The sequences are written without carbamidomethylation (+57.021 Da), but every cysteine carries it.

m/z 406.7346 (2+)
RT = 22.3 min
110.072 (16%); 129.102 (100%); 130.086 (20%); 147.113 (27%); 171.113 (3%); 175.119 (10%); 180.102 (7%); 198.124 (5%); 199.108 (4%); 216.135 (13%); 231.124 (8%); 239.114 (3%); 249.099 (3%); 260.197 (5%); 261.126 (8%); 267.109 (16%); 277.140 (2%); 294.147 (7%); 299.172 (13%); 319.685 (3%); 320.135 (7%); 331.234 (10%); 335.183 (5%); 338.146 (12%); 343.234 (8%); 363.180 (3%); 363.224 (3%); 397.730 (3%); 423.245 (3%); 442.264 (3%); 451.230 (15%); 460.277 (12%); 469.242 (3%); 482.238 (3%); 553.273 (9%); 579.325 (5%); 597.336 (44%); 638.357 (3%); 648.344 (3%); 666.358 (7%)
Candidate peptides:
1) SKHEALK 99%
PTMs: none
Mass error: -0.7 ppm
Intensity explained: 84%
Bond coverage: 5 of 6
Species: Homo sapiens
Stretches of unproven order: S1-K2
Annotation: y1 (147.113), y2 (260.197), y3 (331.234), y4 (460.277), y5 (597.336), y5^2 (299.172), b2 (216.135), b4 (482.238), b5 (553.273), b5^2 (277.140), b6 (666.358), y1-H2O (129.102), y1-NH3 (130.086), y4-H2O (442.264), y5-H2O (579.325), b2-H2O (198.124), b2-NH3 (199.108), b3-H2O (335.183), b6-H2O (648.344), prec-H2O^2 (397.730), HE-CO internal (239.114), HE-H2O internal (249.099), HE internal (267.109), HEA-H2O internal (320.135), HEA internal (338.146), HEAL internal (451.230), H immonium (110.072)

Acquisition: Enzyme: trypsin. MS instrument: Q Exactive | fragmentation: HCD.